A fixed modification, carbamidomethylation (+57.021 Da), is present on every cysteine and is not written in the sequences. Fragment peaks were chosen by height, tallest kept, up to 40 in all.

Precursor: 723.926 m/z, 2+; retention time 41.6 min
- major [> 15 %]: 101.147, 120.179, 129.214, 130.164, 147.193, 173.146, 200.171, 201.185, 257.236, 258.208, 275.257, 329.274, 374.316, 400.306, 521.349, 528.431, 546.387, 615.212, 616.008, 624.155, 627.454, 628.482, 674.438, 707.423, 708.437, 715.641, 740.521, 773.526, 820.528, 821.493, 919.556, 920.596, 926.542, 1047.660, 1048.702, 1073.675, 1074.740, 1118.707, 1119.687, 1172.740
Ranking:
1. SLQAKVIWFVQK - possible
Fragment ions: 919.556 (y7); 926.542 (b8)

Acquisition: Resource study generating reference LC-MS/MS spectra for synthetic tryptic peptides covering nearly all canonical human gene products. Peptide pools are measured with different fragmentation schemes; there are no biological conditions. Sample details: run type: standard. Fragment ions were generated by HCD. Origin: chemical peptide synthesis.